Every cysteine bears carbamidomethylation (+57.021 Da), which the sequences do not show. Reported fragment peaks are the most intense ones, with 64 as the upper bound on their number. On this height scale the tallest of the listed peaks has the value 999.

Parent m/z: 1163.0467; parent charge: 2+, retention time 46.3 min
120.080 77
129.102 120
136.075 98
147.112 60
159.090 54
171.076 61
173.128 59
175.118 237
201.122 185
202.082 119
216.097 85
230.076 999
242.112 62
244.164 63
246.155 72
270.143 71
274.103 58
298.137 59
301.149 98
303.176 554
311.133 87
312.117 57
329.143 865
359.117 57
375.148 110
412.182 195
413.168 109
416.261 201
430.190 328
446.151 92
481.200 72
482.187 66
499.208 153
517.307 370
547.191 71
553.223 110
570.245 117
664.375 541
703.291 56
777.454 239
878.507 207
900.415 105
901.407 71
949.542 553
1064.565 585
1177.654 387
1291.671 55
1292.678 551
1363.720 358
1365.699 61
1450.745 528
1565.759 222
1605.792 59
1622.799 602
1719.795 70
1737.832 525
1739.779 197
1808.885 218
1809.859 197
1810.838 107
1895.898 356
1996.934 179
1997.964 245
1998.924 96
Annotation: 175.118 = y1, 246.155 = y2, 303.176 = y3, 416.261 = y4, 517.307 = y5, 664.375 = y6, 777.454 = y7, 878.507 = y8, 949.542 = y9, 1064.565 = y10, 1177.654 = y11, 1292.678 = y12, 1363.720 = y13, 1450.745 = y14, 1565.759 = y15, 1622.799 = y16, 1737.832 = y17, 1895.898 = y19, 1996.934 = y20, 230.076 = b2, 329.143 = b3, 430.190 = b4, 703.291 = b7, 1719.795 = y17-H2O, 311.133 = b3-H2O, 312.117 = b3-NH3, 412.182 = b4-H2O, 413.168 = b4-NH3, 499.208 = b5-H2O, 570.245 = b6-H2O, 202.082 = a2, 301.149 = a3, 173.128 = int. VT-CO, 201.122 = int. VT, 274.103 = int. SAD, 359.117 = int. ADGD, 375.148 = int. TSAD, 120.080 = Imm-F
Putative peptide: NDVTSADGDSADIDATIFTIGAR [confident]
Elemental formula: C96H153N27O40 | Monoisotopic mass: 2324.0768 Da | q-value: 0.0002 | Precursor neutral mass: 2324.079 Da

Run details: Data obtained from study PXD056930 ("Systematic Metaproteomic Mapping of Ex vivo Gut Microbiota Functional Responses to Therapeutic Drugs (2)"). Sample conditions: organism: human gut metagenome; material: feces (ex vivo cultured gut microbiota). Digestion: trypsin. Instrument: Orbitrap Exploris 480 (fragmentation by HCD).